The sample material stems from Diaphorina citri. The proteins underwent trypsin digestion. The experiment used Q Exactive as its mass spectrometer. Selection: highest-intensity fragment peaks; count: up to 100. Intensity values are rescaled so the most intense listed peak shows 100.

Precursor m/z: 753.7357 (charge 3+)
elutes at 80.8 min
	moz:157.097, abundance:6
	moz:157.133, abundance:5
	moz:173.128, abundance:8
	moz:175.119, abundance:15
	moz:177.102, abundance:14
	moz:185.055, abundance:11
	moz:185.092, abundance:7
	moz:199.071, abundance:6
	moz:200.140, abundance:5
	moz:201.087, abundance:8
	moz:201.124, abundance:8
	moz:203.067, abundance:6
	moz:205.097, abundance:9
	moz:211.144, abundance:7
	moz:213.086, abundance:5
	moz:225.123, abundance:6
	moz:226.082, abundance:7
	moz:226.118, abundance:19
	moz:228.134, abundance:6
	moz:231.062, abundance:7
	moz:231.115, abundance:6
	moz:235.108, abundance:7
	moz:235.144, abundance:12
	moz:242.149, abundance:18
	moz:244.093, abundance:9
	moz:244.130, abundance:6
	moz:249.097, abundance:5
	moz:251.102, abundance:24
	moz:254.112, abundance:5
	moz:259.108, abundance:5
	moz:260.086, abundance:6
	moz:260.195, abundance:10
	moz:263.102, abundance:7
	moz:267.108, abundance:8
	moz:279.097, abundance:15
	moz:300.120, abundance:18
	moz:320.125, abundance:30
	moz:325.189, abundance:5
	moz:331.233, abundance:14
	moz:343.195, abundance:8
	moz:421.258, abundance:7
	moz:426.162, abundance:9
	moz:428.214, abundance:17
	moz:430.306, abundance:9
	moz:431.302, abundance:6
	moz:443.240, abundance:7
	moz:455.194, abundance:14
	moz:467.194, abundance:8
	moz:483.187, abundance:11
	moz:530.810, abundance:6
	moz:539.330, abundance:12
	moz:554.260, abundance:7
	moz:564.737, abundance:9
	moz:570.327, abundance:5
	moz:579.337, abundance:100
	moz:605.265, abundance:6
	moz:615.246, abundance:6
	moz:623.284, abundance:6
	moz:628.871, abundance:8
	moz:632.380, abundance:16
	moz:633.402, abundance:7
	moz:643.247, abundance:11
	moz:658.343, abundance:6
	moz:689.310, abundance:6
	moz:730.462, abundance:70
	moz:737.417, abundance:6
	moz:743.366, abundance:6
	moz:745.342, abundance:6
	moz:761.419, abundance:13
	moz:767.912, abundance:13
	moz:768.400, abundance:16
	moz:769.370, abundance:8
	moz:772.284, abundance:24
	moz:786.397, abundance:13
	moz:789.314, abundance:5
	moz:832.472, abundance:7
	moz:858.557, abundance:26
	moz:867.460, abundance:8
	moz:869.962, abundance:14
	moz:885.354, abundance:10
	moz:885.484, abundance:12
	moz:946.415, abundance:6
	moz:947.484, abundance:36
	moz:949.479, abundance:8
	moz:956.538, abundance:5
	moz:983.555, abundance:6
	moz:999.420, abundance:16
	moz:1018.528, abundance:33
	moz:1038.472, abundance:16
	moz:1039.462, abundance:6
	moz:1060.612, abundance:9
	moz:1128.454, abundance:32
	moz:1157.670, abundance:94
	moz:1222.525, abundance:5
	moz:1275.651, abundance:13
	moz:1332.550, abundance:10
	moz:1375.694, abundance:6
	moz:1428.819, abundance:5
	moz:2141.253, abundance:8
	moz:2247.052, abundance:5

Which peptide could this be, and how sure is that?
LQTSEVAGVVGSLADAEAMVALK 99%

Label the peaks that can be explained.
225.123: b2-NH3
226.118: internal-VGS-H2O
228.134: internal-VAG
242.149: b2
244.130: internal-VGS
260.195: y2
325.189: b3-H2O
331.233: y3
343.195: b3
430.306: y4
632.380: y6
658.343: b6
737.417: y15(2+)
761.419: y7
768.400: b8-H2O
769.370: b8-NH3
786.397: b8
832.472: y8
867.460: b9-H2O
885.484: b9
947.484: y9
1018.528: y10
1275.651: y13
Probably co-isolated: DDFQHELNEFGFDYVPSDKPLVFVR/4 at m/z 754.12, with y1 175.119, b2 231.062, y3 421.258, b5 643.247, y6 730.462, b6 772.284, y7 858.557, b8 999.420, y9 1060.612, b9 1128.454, y10 1157.670, b11 1332.550